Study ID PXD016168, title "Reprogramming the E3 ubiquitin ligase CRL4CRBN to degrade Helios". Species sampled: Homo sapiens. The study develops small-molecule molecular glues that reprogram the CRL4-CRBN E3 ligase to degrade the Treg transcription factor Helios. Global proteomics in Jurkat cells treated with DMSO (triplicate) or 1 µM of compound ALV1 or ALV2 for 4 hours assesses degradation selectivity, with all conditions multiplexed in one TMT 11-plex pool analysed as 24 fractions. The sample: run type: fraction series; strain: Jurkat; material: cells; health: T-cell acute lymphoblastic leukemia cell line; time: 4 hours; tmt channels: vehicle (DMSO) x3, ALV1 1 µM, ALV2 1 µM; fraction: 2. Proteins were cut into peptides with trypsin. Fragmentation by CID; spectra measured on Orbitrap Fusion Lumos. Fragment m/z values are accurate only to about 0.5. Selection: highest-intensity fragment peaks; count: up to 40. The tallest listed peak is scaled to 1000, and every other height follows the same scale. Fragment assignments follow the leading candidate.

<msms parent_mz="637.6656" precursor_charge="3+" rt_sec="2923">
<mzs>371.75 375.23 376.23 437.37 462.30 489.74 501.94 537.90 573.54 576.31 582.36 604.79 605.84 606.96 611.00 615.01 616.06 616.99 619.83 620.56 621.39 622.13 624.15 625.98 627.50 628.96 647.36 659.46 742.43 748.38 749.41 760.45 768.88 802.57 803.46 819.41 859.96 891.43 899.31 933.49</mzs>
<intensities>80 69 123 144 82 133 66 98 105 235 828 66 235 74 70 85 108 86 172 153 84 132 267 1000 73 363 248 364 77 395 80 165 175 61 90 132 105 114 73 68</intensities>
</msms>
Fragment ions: {"y3": 375.23, "y4": 462.30, "y10-H2O++": 501.94, "b8-H2O++": 537.90, "b9-H2O++": 573.54, "y5": 576.31, "b9++": 582.36, "y6": 647.36, "b4 or b11-H2O++": 659.46, "b5-H2O": 742.43, "y7": 748.38, "y7 iso1": 749.41, "b5": 760.45, "b13++": 768.88, "b14-H2O++": 803.46, "y8": 819.41, "b15-H2O++": 859.96, "b6": 891.43, "y9": 933.49}
Call: (tmt)-LNTTTMSNATANSSIR, 99%
PTMs: a TMT 6/10/11-plex tag on the N-terminus
Molecular formula: C74[13C]4H136N23[15N]O29S
Theoretical neutral mass: 1909.9730 Da
Explained intensity: 49%
Backbone bonds with an ion: 9 of 15
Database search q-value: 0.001
Protein's organism: Homo sapiens